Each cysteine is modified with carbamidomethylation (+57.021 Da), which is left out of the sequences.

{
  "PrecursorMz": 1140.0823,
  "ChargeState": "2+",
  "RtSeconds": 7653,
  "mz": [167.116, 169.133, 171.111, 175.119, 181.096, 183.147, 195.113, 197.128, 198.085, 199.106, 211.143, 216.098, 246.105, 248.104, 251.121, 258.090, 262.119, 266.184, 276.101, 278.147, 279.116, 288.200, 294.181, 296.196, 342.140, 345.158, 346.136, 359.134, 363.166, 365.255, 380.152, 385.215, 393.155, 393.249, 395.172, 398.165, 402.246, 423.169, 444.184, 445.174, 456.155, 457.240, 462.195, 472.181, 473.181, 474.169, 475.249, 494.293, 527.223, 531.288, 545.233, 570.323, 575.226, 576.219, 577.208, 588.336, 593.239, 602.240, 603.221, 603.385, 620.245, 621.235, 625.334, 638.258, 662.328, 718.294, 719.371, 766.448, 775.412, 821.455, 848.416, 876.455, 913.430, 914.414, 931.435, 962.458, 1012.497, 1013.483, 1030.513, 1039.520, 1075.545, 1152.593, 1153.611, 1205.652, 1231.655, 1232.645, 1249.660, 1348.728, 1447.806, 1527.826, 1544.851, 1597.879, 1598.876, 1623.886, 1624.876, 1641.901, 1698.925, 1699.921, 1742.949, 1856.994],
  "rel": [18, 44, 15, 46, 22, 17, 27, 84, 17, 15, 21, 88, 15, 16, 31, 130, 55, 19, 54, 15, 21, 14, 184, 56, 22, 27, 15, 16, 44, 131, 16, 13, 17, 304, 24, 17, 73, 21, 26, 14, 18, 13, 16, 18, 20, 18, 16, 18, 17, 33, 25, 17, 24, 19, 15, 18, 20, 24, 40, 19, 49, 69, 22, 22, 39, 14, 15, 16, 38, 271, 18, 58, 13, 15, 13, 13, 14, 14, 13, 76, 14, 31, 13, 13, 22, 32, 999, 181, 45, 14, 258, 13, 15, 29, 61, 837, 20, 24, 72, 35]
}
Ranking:
- GSMFNTPPVVPIYTLMENLR [confident]
Modified residues: none; Precursor mass error: +0.5 ppm; Bonds covered: 16 of 19; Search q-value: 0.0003; Measured neutral mass: 2278.150 Da; Order not fixed by the main ion series: G1-M3, P11-I12
Explained peaks: int PP-CO 167.116, int PV-CO 169.133, int TP-CO 171.111, y1 175.119, int TP-H2O 181.096, int PI-CO 183.147, int PP 195.113, int PV 197.128, int NT-H2O 198.085, int TP 199.106, int PI 211.143, int NT 216.098, a3 248.104, int MF-CO 251.121, b3-H2O 258.090, int FN 262.119, b3 276.101, int MF 279.116, y2 288.200, int PPV 294.181, int PVV 296.196, int FNT-H2O 345.158, int FNT 363.166, y3-NH3 385.215, int PPVV 393.249, a4 395.172, y3 402.246, b4 423.169, y4 531.288, int PIYTL 588.336, int PPVVPI 603.385, b6-H2O 620.245, b6-NH3 621.235, y10++ 625.334, b6 638.258, y5 662.328, y6 775.412, y14++ 821.455, y7 876.455, b9-H2O 913.430, b9-NH3 914.414, b9 931.435, b10-H2O 1012.497, b10-NH3 1013.483, y8 1039.520, y10-H2O 1231.655, y10 1249.660, y11 1348.728, y12 1447.806, y13-NH3 1527.826, y13 1544.851, y14-H2O 1623.886, y14-NH3 1624.876, y14 1641.901, y15 1742.949, y16 1856.994

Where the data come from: Sample conditions: organism: human gut metagenome; material: feces. The enzyme used for digestion was trypsin. MS used: Q Exactive HF.